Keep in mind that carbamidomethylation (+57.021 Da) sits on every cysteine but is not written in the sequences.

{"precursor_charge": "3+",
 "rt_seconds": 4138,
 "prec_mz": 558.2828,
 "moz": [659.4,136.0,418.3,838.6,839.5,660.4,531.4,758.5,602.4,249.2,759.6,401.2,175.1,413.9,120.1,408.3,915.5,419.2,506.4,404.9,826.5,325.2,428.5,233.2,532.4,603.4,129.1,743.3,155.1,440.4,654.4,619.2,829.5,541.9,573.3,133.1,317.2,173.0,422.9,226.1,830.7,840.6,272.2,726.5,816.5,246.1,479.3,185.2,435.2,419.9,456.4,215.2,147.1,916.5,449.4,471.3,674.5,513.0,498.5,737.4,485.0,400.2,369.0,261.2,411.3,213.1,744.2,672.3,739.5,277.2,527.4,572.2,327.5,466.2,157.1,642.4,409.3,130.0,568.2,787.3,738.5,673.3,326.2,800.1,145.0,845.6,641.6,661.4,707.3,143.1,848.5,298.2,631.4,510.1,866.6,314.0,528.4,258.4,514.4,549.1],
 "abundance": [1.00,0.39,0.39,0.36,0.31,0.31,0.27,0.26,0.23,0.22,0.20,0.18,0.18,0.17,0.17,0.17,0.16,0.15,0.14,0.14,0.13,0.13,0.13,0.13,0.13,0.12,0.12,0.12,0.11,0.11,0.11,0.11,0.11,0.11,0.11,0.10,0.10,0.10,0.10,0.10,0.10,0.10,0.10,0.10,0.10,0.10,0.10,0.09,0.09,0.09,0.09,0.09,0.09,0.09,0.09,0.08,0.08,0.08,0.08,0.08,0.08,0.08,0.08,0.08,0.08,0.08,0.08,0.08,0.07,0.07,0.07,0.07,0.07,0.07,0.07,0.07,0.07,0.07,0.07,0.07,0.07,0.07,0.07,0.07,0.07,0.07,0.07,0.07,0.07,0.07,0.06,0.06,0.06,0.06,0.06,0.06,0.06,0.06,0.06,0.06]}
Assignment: EECPGVATAVGALTAAR (prob. 99%)
Modifications: only the fixed ones
Matched intensity: 35%
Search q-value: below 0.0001
Source protein: DDRGK domain protein (TGME49_250330, S8EVW4)
Residues: 176-192
Assigned peaks: 659.4 y7; 418.3 y4; 660.4 y7 13C; 531.4 y5; 758.5 y8; 602.4 y6; 401.2 b3-H2O; 175.1 y1; 915.5 b9; 532.4 y5 13C; 603.4 y6 13C; 743.3 b7; 654.4 b6-H2O; 829.5 y9; 573.3 b5; 317.2 y3; 422.9 b8 2+; 246.1 y2; 916.5 b9 13C; 449.4 b9-H2O 2+; 672.3 b6; 642.4 y7-NH3; 514.4 y5-NH3

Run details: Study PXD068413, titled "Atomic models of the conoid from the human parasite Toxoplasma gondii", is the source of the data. Taxon: Toxoplasma gondii. Peptides were generated by digestion with trypsin. Spectrometer: Orbitrap Eclipse. Expect fragment mass errors of up to 0.5 m/z.